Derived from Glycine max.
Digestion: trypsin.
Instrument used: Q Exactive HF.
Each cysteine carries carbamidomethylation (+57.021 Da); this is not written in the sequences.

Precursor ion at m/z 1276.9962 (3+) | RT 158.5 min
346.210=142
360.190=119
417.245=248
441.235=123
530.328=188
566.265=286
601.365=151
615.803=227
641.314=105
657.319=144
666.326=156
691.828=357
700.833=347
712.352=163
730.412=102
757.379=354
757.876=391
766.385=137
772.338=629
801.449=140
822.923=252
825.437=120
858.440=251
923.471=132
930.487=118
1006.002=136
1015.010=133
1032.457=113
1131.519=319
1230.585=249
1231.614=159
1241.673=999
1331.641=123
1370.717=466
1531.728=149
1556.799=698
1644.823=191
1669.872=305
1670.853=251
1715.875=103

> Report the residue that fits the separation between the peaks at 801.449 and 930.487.
Difference 129.038, in line with glutamate (E) (residue mass 129.043).

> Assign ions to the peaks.
y3 (346.21), y4 (417.25), y5 (530.33), y6 (601.37), y7 (730.41), y8 (801.45), y9 (930.49), y12 (1241.67), y13 (1370.72), y14 (1556.80), y15 (1669.87), b6 (657.32), b7 (772.34), b9 (1032.46), b10 (1131.52), b10^2 (566.27), b11 (1230.59), b11^2 (615.80), b12 (1331.64), b12^2 (666.33), b14^2 (766.39), b15 (1644.82), b15^2 (822.92), b16 (1715.88), b16^2 (858.44), b13-H2O^2 (700.83), b14-H2O^2 (757.38), b14-NH3^2 (757.88), b19-H2O^2 (1015.01), int. PYV (360.19), int. EPTL (441.24), int. PTLEAE (641.31)

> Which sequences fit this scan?
RPASNMDPYVVTSLLAETTLLWEPTLEAEALAAQK [0.99]

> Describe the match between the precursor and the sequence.
The calculated m/z comes out at 1276.9958, for an error of +0.3 ppm.

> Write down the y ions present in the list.
y3, y4, y5, y6, y7, y8, y9, y12, y13, y14 and y15.

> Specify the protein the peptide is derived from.
Glutamine synthetase (LOC100780873, I1MFC4), residues 393 to 427 (shared; other genes: 1).

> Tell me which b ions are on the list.
b6, b7, b9, b10, b11, b12, b14, b15 and b16.